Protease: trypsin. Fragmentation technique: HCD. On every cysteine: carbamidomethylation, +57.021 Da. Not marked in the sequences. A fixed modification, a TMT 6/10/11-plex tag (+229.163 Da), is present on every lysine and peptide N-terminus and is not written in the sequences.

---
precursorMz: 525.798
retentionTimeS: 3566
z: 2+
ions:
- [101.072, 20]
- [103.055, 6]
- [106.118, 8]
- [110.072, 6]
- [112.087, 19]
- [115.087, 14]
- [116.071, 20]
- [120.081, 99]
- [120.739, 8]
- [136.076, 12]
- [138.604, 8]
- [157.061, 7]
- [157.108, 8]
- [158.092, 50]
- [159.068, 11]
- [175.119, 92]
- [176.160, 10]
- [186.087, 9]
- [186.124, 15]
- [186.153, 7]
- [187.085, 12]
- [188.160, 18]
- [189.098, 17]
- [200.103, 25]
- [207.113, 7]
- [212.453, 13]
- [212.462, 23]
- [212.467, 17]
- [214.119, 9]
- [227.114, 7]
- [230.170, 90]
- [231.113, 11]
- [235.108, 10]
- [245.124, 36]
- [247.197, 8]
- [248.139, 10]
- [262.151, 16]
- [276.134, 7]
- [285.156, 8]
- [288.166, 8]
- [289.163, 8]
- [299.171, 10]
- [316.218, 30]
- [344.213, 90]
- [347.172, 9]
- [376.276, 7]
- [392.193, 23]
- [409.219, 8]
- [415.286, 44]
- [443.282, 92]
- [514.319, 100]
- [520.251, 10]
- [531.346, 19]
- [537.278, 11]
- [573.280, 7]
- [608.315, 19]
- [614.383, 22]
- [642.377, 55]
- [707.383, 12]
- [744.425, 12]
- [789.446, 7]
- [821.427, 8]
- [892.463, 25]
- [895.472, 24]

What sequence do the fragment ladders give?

The precursor at m/z 525.798 with charge 2+ has a neutral mass of 1049.581 Da.

The y ladder begins at 19.018 (water plus a proton) and is read from the C-terminus:
y1 175.119: +156.101 = R
y2 262.151: +87.032 = S
y3 409.219: +147.068 = F
y4 537.278: +128.059 = Q
y5 608.315: +71.037 = A
y6 707.383: +99.068 = V
Subtract the last y ion from the whole peptide (MH+): 343.21 = N with the terminal +229.16

b ladder, starting at 1.007 for a proton, read from the N-terminus:
b1 344.213: +343.206 = N with the terminal +229.16
b2 443.282: +99.069 = V
b3 514.319: +71.037 = A
b4 642.377: +128.058 = Q
b5 789.446: +147.069 = F
Beyond the last b ion, up to the whole peptide (MH+, less water): 243.13 = maybe R + S; order not shown

Peptide matched to the spectrum: NVAQFSR, computed mass 1049.582 Da.

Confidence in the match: 0.99
Labelled peaks: 175.12 [y(1)], 262.15 [y(2)], 409.22 [y(3)], 537.28 [y(4)], 608.32 [y(5)], 707.38 [y(6)], 344.21 [b(1)], 443.28 [b(2)], 514.32 [b(3)], 642.38 [b(4)], 789.45 [b(5)], 157.11 [y(1)-H2O], 158.09 [y(1)-NH3], 245.12 [y(2)-NH3], 392.19 [y(3)-NH3], 520.25 [y(4)-NH3], 316.22 [a(1)], 415.29 [a(2)], 614.38 [a(4)], 200.10 [internal AQ], 207.11 [internal FS-CO], 235.11 [internal FS], 248.14 [internal QF-CO], 276.13 [internal QF], 299.17 [internal VAQ], 347.17 [internal AQF], 101.07 [Imm-Q], 112.09 [Imm-R-NH3], 120.08 [Imm-F], 230.17 [intact tag]